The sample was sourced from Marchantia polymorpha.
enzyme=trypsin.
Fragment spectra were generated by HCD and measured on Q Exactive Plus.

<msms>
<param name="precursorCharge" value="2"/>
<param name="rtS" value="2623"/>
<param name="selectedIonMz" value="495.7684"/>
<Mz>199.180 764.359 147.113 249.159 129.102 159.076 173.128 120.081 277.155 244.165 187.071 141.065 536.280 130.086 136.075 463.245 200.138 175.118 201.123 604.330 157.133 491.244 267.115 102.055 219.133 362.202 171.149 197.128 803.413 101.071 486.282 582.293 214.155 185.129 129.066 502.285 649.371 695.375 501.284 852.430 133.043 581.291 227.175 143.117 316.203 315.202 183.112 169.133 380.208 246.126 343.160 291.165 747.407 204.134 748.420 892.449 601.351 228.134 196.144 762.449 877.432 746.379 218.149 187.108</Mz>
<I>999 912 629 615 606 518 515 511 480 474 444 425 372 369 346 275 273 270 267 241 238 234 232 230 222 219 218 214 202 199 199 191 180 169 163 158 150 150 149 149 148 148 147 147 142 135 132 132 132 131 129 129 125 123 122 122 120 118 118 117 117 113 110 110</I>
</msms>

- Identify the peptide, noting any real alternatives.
  1. LIC(+57.02)IEAGSK (secure)

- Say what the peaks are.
  147.113 -> y1; 291.165 -> y3; 362.202 -> y4; 491.244 -> y5; 246.126 -> y5²⁺; 604.330 -> y6; 764.359 -> y7; 227.175 -> b2; 129.102 -> y1-H2O; 130.086 -> y1-NH3; 199.180 -> a2; 102.055 -> Imm-E; 133.043 -> Imm-C(cam)

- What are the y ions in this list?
  y1, y3, y4, y5, y6 and y7.